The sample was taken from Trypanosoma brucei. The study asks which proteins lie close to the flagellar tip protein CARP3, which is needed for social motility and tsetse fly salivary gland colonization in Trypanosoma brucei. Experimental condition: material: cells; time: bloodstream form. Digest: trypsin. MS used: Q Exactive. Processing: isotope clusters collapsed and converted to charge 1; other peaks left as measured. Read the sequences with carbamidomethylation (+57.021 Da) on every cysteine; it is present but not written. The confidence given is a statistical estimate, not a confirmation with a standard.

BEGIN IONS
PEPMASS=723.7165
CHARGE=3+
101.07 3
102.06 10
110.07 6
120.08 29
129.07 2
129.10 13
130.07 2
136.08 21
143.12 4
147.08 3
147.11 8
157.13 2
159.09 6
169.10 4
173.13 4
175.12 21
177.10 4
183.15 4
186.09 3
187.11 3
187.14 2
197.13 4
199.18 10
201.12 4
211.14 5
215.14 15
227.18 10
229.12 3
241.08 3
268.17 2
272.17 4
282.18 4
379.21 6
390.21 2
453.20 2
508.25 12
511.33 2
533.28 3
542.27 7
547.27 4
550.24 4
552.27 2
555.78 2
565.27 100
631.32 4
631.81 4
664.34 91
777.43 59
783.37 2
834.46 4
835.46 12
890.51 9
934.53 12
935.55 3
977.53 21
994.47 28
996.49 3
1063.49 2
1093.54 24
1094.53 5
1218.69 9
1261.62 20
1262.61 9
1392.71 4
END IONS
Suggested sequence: GFISHPPEEVVSLIVGEFGR (0.99)
Mods: none | Formula: C100H153N25O29 | Calculated mass: 2168.1266 Da | Precursor mass error: +0.5 ppm | Intensity explained: 72% | From protein: Serine/threonine-protein phosphatase 4 regulatory subunit 4 (Tb11.02.2560, Q385S3) | Residues: 333-352 | Protein's organism: Trypanosoma brucei | Order not shown by the fragments: G1-H5, P6-E9, F18-G19
Marked peaks:
* 175.12 = y(1)
* 379.21 = y(3)
* 508.25 = y(4)
* 565.27 = y(5)
* 664.34 = y(6)
* 777.43 = y(7)
* 890.51 = y(8)
* 977.53 = y(9)
* 542.27 = b(5)
* 994.47 = b(9)
* 1093.54 = b(10)
* 547.27 = b(10)(2+)
* 1392.71 = b(13)
* 1261.62 = b(12)-H2O
* 631.32 = b(12)-H2O(2+)
* 177.10 = a(2)
* 169.10 = internal VS-H2O
* 173.13 = internal IS-CO
* 187.11 = internal VS
* 199.18 = internal LI-CO
* 201.12 = internal IS
* 227.18 = internal LI
* 229.12 = internal EV
* 453.20 = internal PPEE
* 552.27 = internal PPEEV
* 102.06 = imm E
* 110.07 = imm H
* 120.08 = imm F